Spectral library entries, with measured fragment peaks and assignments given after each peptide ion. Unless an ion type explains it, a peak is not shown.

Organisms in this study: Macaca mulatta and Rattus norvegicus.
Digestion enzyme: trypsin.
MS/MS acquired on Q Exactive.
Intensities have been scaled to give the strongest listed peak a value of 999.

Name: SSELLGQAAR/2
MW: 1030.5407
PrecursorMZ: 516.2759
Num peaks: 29
84.045 92 imm E-H2O
86.097 380 imm L/I
101.071 58 imm Q
102.055 282 imm E
112.087 72 imm R-NH3
147.076 119 a2
157.061 160 b2-H2O
158.092 41 y1-NH3
175.071 149 b2
175.119 352 y1
199.071 53 SE-H2O internal
200.103 159 QA internal
215.139 80 EL-CO internal
217.081 42 SE internal
243.134 99 EL internal
246.156 36 y2
286.103 415 b3-H2O
304.113 279 b3
317.193 77 y3
330.165 48 SEL internal
389.200 42 a4
399.188 87 b4-H2O
417.196 154 b4
445.251 63 y4
485.248 41 y5-NH3
502.272 999 y5
615.355 660 y6
728.440 287 y7
857.487 118 y8
Certainty: very strong

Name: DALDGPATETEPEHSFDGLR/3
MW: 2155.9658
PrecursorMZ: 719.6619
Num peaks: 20
159.076 445 a2
175.119 187 y1
187.071 558 b2
226.118 147 GPA internal
252.132 176 PAT-H2O internal
270.108 103 DGP internal
270.143 999 PAT internal
300.153 102 b3
345.223 393 y3
529.255 183 y9^2
694.348 208 y6
759.346 216 y13^2
831.406 213 y7
843.386 193 y15^2
871.898 133 y16^2
872.404 236 y16^2 13C
929.409 139 y17^2
1186.537 185 y10
1287.594 283 y11
1416.624 137 y12
Certainty: very strong

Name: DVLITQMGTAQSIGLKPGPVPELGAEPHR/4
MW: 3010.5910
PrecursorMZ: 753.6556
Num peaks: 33
212.102 74 TQ-H2O internal
215.102 894 b2
227.102 168 PE internal
227.175 96 LI internal
230.113 373 TQ internal
328.185 999 b3
328.220 63 LIT internal
351.202 140 PGPV internal
355.160 146 GAEP internal
361.152 77 TQM internal
409.228 376 y3
441.269 221 b4
503.257 331 y9^2
524.310 69 b5-H2O
542.320 98 b5
666.330 523 y6
678.356 278 y13^2
742.401 138 y14^2
779.411 339 y7
827.454 274 y16^2
875.490 67 y17-NH3^2
883.999 108 y17^2
927.512 232 y18^2
983.034 90 y19-NH3^2
991.540 112 y19^2
1005.508 689 y9
1027.052 108 y20^2
1027.561 149 y20^2 13C
1106.096 175 y22^2
1171.616 186 y23^2
1201.629 65 y11
1258.651 65 y12
1355.702 722 y13
Certainty: very strong

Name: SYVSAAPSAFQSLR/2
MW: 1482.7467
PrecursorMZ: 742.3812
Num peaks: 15
120.081 199 imm F
136.076 268 imm Y
175.119 183 y1
223.108 353 a2
240.134 180 AAP internal
251.103 354 b2
258.144 77 VSA internal
288.202 113 y2
350.171 84 b3
650.354 100 y5
905.484 999 y8
976.516 295 y9
1047.550 137 y10
1134.590 359 y11
1233.645 79 y12
Certainty: very strong